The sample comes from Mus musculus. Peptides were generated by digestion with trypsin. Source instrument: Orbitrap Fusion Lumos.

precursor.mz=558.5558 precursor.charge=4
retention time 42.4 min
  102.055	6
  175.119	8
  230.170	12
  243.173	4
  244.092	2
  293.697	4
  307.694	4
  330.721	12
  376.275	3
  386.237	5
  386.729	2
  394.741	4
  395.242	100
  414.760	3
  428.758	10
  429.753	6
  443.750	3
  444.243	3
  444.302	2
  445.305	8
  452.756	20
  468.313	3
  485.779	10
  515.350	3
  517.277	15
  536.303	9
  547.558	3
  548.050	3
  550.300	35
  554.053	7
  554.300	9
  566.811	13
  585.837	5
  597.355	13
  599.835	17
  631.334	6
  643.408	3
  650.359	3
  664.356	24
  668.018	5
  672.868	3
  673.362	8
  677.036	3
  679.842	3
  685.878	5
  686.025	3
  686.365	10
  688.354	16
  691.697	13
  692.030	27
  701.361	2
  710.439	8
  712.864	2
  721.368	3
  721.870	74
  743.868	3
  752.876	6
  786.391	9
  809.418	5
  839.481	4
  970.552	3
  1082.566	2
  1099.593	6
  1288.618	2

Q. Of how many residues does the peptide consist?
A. 14 residues long.

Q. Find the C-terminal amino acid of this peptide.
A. Arginine, symbol R.

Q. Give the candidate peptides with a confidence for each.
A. {"(+229.16)-VRELENEVEN(+0.98)EQK(+229.16)R": "firm, 99%"}

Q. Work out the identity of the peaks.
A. 102.055 immonium E; 175.119 y(1); 230.170 intact tag; 243.173 b(2)++; 244.092 EN internal; 307.694 b(3)++; 330.721 y(3)++; 386.237 y(4)-H2O++; 386.729 y(4)-NH3++; 395.242 y(4)++; 428.758 b(5)++; 443.750 y(5)-H2O++; 444.243 y(5)-NH3++; 452.756 y(5)++; 468.313 b(2)-NH3; 485.779 b(6)++; 515.350 y(2)-NH3; 517.277 y(6)++; 550.300 b(7)++; 554.053 precursor-H2O++++; 554.300 precursor-NH3++++; 566.811 y(7)++; 597.355 b(3)-NH3; 599.835 b(8)++; 631.334 y(8)++; 643.408 y(3)-NH3; 664.356 b(9)++; 679.842 y(9)-NH3++; 686.365 b(13)+++; 688.354 y(9)++; 710.439 b(4)-NH3; 712.864 b(10)-H2O++; 721.870 b(10)++; 743.868 y(10)-H2O++; 752.876 y(10)++; 786.391 b(11)++; 809.418 y(11)++; 839.481 b(5)-NH3; 970.552 b(6); 1082.566 b(7)-NH3; 1099.593 b(7)

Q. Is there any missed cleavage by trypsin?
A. Total missed: 2 (after R2 and K13).

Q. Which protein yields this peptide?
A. Myosin-4 (Myh4, Q5SX39), residues 1823 to 1836.